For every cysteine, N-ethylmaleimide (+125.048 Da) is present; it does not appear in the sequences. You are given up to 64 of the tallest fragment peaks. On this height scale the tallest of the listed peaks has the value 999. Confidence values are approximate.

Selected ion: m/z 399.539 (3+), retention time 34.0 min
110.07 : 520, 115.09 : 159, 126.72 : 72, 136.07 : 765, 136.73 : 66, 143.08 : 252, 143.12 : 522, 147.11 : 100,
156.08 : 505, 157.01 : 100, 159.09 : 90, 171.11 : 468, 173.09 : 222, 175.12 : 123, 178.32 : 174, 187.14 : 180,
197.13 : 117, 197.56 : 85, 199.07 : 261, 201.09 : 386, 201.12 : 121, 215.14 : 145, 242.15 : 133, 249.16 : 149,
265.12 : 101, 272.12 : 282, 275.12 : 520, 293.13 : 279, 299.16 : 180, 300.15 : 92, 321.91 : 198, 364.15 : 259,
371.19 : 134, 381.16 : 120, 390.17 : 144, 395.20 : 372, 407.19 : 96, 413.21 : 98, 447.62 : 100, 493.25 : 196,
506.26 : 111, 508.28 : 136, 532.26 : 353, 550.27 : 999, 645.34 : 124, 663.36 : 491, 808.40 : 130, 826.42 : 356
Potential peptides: {"VAAEYLGTVHH": "99%"}
Modified residues: none | Molecular formula: C54H81N15O16 | Monoisotopic mass: 1195.5986 Da | Intensity explained: 74% | Bond coverage: 8 of 10 | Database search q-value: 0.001 | Measured neutral mass: 1195.595 Da | Order not shown by the fragments: V1-A2, T8-V9
Ion assignments:
110.07: immonium H
115.09: internal AA-CO
136.07: immonium Y
143.08: internal AA
143.12: a_2
156.08: y_1
171.11: b_2
173.09: internal AE-CO
201.09: internal AE
201.12: internal TV
242.15: b_3
272.12: internal AAE
275.12: y_2-H2O
293.13: y_2
364.15: internal AEY
371.19: b_4
395.20: internal GTVH
493.25: y_4
532.26: y_5-H2O
550.27: y_5
645.34: y_6-H2O
663.36: y_6
808.40: y_7-H2O
826.42: y_7

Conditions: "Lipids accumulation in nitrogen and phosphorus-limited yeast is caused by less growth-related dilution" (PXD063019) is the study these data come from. Species in the dataset: Yarrowia lipolytica and Rhodotorula toruloides. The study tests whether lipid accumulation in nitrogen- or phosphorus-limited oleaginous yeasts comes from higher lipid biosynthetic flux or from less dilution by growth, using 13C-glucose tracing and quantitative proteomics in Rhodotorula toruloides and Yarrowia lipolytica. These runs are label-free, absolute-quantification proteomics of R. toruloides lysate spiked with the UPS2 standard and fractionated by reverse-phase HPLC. Experimental condition: strain: IFO0880; material: cells; method: label-free data-dependent acquisition, Orbitrap Fusion Lumos. Proteins were proteolysed with trypsin. For these spectra the fragmentation method was HCD.